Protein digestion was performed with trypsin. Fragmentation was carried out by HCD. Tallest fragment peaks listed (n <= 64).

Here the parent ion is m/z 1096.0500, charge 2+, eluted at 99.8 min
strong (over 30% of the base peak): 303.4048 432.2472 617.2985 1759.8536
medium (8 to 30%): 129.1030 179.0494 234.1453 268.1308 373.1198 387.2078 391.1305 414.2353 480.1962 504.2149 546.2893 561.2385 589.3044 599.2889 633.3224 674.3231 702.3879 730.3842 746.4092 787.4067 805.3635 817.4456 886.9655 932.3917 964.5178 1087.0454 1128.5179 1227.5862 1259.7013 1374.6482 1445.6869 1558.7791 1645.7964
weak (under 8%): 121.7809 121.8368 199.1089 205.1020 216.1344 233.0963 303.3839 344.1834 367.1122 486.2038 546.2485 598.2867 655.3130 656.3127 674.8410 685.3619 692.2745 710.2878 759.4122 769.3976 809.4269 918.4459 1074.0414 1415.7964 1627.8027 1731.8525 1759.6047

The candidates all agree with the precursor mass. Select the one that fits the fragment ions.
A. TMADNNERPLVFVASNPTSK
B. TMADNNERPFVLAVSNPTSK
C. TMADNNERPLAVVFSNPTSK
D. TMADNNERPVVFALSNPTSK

The answer is D. Matched b and y ions per candidate: 12 for A, 12 for B, 12 for C and 19 for D.

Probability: 99%
Fragment ions: 129.1030: y1-H2O+; 199.1089: internal PT; 205.1020: a2+; 216.1344: y2-H2O+; 233.0963: b2+; 234.1453: y2+; 414.2353: y4-H2O+; 432.2472: y4+; 546.2893: y5+; 633.3224: y6+; 746.4092: y7+; 817.4456: y8+; 886.9655: y16++; 932.3917: b8+; 964.5178: y9+; 1087.0454: precursor-H2O++; 1128.5179: b10+; 1227.5862: b11+; 1259.7013: y12+; 1374.6482: b12+; 1415.7964: y13+; 1445.6869: b13+; 1558.7791: b14+; 1627.8027: b15-H2O+; 1645.7964: b15+; 1731.8525: a16+; 1759.8536: b16+